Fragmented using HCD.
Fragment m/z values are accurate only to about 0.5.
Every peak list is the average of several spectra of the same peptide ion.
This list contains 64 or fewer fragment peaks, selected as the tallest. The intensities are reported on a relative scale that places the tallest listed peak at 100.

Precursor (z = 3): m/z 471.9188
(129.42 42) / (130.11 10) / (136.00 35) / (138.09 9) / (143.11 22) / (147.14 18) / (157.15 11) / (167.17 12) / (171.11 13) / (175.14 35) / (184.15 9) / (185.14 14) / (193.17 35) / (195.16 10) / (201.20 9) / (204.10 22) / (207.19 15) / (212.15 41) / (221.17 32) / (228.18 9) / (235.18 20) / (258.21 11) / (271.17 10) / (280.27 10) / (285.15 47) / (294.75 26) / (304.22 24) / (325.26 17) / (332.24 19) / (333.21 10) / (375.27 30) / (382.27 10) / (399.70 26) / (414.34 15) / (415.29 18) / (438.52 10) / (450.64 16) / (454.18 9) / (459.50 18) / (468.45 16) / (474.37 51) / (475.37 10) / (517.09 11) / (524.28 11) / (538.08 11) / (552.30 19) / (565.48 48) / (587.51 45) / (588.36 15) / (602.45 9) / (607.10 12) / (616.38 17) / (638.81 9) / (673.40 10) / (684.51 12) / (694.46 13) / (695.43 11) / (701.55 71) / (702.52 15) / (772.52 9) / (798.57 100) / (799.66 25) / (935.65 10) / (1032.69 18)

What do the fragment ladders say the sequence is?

The neutral mass calculated from the precursor m/z 471.9188 and charge 3+ is 1412.735 Da.

Reading from the C-terminal end, the y series starts at water plus a proton (19.018):
y1 175.14: +156.12 = R
y3 375.27: +200.13 = possibly A + E, or C + P, or L/I + S, or T + V
y4 474.37: +99.10 = V
y5 587.51: +113.14 = L/I
y6 701.55: +114.04 = N
y7 798.57: +97.02 = P
y8 935.65: +137.08 = H
y9 1032.69: +97.04 = P
The last y ion falls 381.05 short of MH+, which corresponds to an unresolved gap

b ladder, read from the N-terminal end, beginning with a proton (1.007):
b2 285.15: +284.14 = possibly F + H, or H + M(+15.99), or K/Q + R
b3 382.27: +97.12 = P
b(n) 616.38: +234.11 = an unresolved gap

These steps get as far as <284.14>PPHPNLV<200.13>R, leaving the gaps open. Each L may be isoleucine.

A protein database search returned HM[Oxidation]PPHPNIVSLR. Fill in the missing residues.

HM[Oxidation] weighs 284.094, for the gap of 284.14.
SL weighs 200.116, for the gap of 200.13.
Calculated mass 1412.735 Da; observed 1412.735 Da.

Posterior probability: 0.99
Identified fragments: {"175.14": "y1", "375.27": "y3", "474.37": "y4", "587.51": "y5", "701.55": "y6", "798.57": "y7", "935.65": "y8", "468.45": "y8++", "1032.69": "y9", "517.09": "y9++", "565.48": "y10++", "285.15": "b2", "143.11": "b2++", "382.27": "b3", "616.38": "b5", "157.15": "y1-H2O", "684.51": "y6-NH3", "475.37": "y4 iso1", "588.36": "y5 iso1", "702.52": "y6 iso1", "799.66": "y7 iso1"}